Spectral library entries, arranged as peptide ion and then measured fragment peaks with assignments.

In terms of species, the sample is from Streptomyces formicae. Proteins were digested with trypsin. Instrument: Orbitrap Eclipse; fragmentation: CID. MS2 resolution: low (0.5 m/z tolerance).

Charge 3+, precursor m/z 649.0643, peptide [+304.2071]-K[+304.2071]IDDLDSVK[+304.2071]
230.18 5
369.19 6 b1 2+
451.28 26 y1
483.29 52 b3 2+
483.82 14
540.82 87 b4 2+
541.39 22
550.35 7 y2
597.35 14 b5 2+
597.81 5
614.28 20
622.58 11
622.95 11
624.30 11
627.99 100
628.78 7
637.39 53 y3
638.30 10 y3 isotope
654.83 11 b6 2+
655.30 7
698.34 19 b7 2+
738.86 12 b8-H2O 2+
747.88 12 b8 2+
752.40 13 y4
858.28 8
858.74 12
865.52 33 y5
866.54 9 y5 isotope
885.46 5
892.48 13
892.96 58
893.44 38
893.96 37
894.50 69
894.98 61
895.46 77
895.97 85
896.56 18
980.49 19 y6
981.48 9 y6 isotope
Reliability: secure, 99%

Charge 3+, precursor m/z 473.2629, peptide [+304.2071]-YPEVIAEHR
227.11 8
256.54 10 y4 2+
277.14 8
312.16 18 y2
313.11 44 y5 2+
313.67 7
347.64 12
362.74 26 y6 2+
363.12 8
397.18 31 b4 2+
397.68 10
399.68 7
412.73 8
416.72 8
440.28 14 a1
441.22 37 y3
442.23 7 y3 isotope
446.73 10
448.17 20
448.61 30
452.61 7
453.73 18 b5 2+
455.16 17
464.17 29
467.22 16
468.22 19 b1
512.25 100 y4
513.21 20 y4 isotope
522.77 9
579.36 7
625.32 68 y5
626.34 15 y5 isotope
631.19 8
669.37 10
670.35 15
694.42 81 b3
695.42 14 b3 isotope
724.47 12 y6
793.44 82 b4
794.46 22 b4 isotope
Reliability: secure, 99%

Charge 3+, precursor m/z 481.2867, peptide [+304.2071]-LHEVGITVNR
245.08 3
264.22 4
278.14 22 b2 2+
278.74 4
328.68 11
336.20 7
342.09 3
342.69 100 b3 2+
343.26 13
378.22 14
378.72 4
388.24 7 y3
392.24 61 b4 2+
392.79 10
418.31 11 b1
420.29 4
420.86 55 b5 2+
446.58 23
448.26 4
451.34 3
463.29 19
463.95 4
469.27 3
472.23 5 y4-NH3
475.33 22 p-H2O 3+
489.29 30 y4
490.24 5 y4 isotope
518.92 6 b7-H2O 2+
527.81 3 b7 2+
528.36 2
555.34 17 b2
598.82 8
599.31 4
602.34 11 y5
659.38 63 y6
660.36 16 y6 isotope
684.39 4 b3
758.49 28 y7
759.45 8 y7 isotope
887.55 6 y8
Reliability: secure, 99%

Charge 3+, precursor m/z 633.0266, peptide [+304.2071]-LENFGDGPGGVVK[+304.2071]
407.23 4
425.20 13
430.78 9 y6 2+
450.27 6
451.33 96 y1
459.37 5 y7 2+
470.75 4
521.27 5
549.35 7
550.40 100 y2
551.38 11 y2 isotope
580.85 42
587.28 11 b9-H2O 2+
588.21 26
596.29 6 b9 2+
596.81 4
598.05 7
598.45 4
610.84 6
615.74 12 b10-H2O 2+
616.30 7
649.47 7 y3
660.23 6
660.89 5
661.39 7 b3
665.30 7 b11-H2O 2+
665.84 6
673.87 5
674.33 82 b11 2+
674.88 39
678.43 18
706.48 4 y4
716.36 16
723.88 22 b12 2+
724.42 15
808.47 4 b4
815.45 57
841.52 16
980.52 4 b6
1037.49 7 b7
Reliability: secure, 99%

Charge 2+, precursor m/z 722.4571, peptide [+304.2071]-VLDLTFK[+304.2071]
305.14 9
376.24 12 a1
404.32 56 b1
451.31 48 y1
517.37 24 b2
575.33 16
598.37 39 y2
601.32 32
632.41 100 b3
633.33 12 b3 isotope
670.92 8
696.22 8
699.48 46 y3
700.38 14 y3 isotope
713.45 36 p-H2O 2+
745.51 28 b4
812.53 92 y4
813.49 18 y4 isotope
846.58 27 b5
857.41 11
858.09 17
927.49 36 y5
975.54 12 b6-H2O
993.60 13 b6
1022.54 11 y6-H2O
1040.63 88 y6
1041.61 13 y6 isotope
1093.48 8
1139.67 10
1212.71 8
1214.73 15
1282.78 22
1283.74 93
1284.70 35
1285.78 28
1286.76 52
1287.76 43
1288.75 48
1289.77 57
1290.66 8
Reliability: secure, 99%

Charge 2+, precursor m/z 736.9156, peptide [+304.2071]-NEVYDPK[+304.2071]
358.64 8
359.15 8
455.78 11
456.30 4
548.41 100 y2
549.30 5 y2 isotope
597.33 4
640.92 6
647.30 6 b3
649.75 6
650.20 4
663.36 5 y3
667.71 7
684.31 6
699.93 5
701.61 6
701.99 10
704.14 6
710.35 4
715.44 6
715.97 7
716.51 5
718.83 11
719.40 6
721.71 4
727.93 15 p-H2O 2+
810.43 7 b4
826.44 5 y4
910.53 6
925.46 99 y5 or b5
926.41 12
929.84 7
1026.96 4
1298.72 6
1312.63 5
1314.66 4
1315.66 8
1316.67 6
1317.77 7
1318.67 6
Reliability: probable, 95%